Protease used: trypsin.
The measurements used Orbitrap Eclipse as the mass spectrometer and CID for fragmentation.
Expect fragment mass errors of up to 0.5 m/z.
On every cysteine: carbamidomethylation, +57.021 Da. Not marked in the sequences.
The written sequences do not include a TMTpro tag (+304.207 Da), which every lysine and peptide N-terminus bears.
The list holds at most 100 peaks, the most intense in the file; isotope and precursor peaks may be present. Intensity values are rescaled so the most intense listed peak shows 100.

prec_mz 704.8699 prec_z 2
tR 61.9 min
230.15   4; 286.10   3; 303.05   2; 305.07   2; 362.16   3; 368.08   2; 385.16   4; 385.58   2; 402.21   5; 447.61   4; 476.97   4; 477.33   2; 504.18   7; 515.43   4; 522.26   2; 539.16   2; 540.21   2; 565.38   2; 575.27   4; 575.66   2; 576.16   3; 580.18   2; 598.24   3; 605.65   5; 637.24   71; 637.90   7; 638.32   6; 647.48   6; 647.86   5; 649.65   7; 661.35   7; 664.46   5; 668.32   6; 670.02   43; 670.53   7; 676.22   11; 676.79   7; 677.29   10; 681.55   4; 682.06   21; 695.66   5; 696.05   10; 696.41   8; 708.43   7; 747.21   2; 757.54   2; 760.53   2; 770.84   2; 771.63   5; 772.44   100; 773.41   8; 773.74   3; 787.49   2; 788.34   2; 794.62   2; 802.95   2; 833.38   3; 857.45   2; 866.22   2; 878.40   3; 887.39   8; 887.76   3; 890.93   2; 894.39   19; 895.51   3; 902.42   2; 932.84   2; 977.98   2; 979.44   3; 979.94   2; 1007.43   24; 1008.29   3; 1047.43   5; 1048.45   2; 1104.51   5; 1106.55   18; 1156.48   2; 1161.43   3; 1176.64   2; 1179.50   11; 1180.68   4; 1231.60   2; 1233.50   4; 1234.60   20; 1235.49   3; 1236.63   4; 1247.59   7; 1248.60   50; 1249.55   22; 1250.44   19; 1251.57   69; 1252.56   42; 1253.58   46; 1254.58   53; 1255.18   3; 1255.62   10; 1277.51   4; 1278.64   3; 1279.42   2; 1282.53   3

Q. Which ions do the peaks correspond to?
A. 402.21: y3, 772.44: y6, 887.39: y7, 1047.43: y8, 362.16: b1, 522.26: b2, 637.24: b3, 708.43: b4, 894.39: b5, 1007.43: b6, 1106.55: b7, 1234.60: b8, 286.10: y2-NH3, 385.16: y3-NH3, 504.18: b2-H2O, 979.44: a6, 696.05: precursor-H2O^2+, 773.41: y6 isotope, 895.51: b5 isotope, 1008.29: b6 isotope, 1048.45: y8 isotope, 1235.49: b8 isotope

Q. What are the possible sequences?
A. GCDAWIVQR (99%)

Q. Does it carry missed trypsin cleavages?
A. No missed sites.

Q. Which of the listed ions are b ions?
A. b1, b2, b3, b4, b5, b6, b7 and b8.

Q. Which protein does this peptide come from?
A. Uncharacterized protein (KY5_4364, A0A291QCN0), residues 304 to 312; the same sequence is also encoded elsewhere (other genes: 1).

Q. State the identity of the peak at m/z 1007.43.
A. The m/z 1007.43 peak is b6, meaning the first 6 residues (GCDAWI), charge 1+.